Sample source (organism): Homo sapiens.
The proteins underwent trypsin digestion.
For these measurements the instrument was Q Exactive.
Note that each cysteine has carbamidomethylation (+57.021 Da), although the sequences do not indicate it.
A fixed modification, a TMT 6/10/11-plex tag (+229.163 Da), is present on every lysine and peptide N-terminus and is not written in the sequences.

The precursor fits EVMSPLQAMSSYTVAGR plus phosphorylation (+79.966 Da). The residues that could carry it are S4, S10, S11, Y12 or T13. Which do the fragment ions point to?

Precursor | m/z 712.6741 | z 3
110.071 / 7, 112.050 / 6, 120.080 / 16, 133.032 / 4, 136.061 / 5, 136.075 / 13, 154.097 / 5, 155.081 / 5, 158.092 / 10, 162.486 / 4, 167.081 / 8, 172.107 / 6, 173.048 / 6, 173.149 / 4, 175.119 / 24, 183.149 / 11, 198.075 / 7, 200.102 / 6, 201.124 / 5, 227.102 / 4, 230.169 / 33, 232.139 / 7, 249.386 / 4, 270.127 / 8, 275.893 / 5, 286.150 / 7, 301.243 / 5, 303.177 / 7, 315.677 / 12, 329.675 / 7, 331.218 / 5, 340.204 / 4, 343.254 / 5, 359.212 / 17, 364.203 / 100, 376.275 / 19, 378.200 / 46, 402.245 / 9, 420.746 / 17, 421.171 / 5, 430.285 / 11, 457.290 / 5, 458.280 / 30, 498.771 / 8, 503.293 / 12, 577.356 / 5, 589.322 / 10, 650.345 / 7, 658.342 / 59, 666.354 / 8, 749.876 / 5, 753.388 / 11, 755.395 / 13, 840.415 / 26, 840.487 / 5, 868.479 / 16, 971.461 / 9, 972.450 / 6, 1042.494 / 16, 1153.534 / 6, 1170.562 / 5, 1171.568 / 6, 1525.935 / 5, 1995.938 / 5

Compatible with y_9 at 971.461, y_10 at 1042.494 and y_11 at 1170.562: S4. Not compatible: S10. The fragment evidence, y_7 at 753.388, y_9 at 971.461 and y_10 at 1042.494, agrees with S4 but not with S11. y_7 at 753.388, y_8 at 840.415 and y_10 at 1042.494 can be matched with the modification on S4, but not with it on Y12. Assigned site S4: EVMS[Phospho]PLQAMSSYTVAGR.

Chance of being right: 0.99
Assigned peaks: {"136.08": "imm. Y", "158.09": "y_1-NH3", "172.11": "internal QA-CO", "175.12": "y_1", "200.10": "internal QA", "201.12": "internal TV", "230.17": "cleaved tag", "232.14": "y_2", "286.15": "y_3-NH3", "303.18": "y_3", "331.22": "a_1", "359.21": "b_1", "402.25": "y_4", "430.29": "a_2", "458.28": "b_2", "503.29": "y_5", "589.32": "b_3", "658.34": "b_4-H3PO4", "666.35": "y_6", "753.39": "y_7", "755.40": "b_5-H3PO4", "840.42": "y_8", "868.48": "b_6-H3PO4", "971.46": "y_9", "1042.49": "y_10", "1153.53": "y_11-NH3", "1170.56": "y_11", "1171.57": "y_11 M+1"}